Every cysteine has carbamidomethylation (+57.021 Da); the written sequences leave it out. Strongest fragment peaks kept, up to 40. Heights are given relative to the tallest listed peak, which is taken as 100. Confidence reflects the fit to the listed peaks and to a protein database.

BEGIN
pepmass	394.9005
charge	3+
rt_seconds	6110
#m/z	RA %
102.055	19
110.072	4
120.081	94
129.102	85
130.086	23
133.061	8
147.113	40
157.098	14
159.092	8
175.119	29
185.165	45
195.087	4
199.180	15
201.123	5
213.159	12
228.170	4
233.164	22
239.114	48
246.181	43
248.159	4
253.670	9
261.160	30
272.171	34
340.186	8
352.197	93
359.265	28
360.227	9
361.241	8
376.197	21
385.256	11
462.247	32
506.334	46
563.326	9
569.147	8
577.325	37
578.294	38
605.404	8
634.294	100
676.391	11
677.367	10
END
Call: THLPEVFLVK, 99%
Mods: none | Formula: C57H91N13O14 | Precursor mass error: -1.0 ppm | Explained intensity: 67% | Bonds covered: 7 of 9 | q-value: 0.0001 | Protein match: Vitamin D-binding protein (GC, F6WR51) | Precursor neutral mass: 1181.680 Da
Assigned peaks: 102.055 Imm-E, 110.072 Imm-H, 120.081 Imm-F, 129.102 y(1)-H2O, 130.086 y(1)-NH3, 147.113 y(1), 185.165 LV-CO internal, 213.159 LV internal, 228.170 y(2)-H2O, 233.164 FL-CO internal, 239.114 b(2), 246.181 y(2), 253.670 y(4)++, 261.160 FL internal, 340.186 LPE internal, 352.197 b(3), 359.265 y(3), 360.227 VFL internal, 506.334 y(4), 578.294 b(5), 605.404 y(5), 677.367 b(6)

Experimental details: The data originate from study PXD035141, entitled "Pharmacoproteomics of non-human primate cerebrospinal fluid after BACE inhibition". Source species: Macaca mulatta. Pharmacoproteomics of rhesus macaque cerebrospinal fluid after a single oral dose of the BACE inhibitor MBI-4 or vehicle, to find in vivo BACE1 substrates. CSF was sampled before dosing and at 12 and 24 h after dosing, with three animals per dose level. Sample conditions: material: cerebrospinal fluid. Protease for the digest: trypsin. Precursors were fragmented using HCD; instrument: Q Exactive.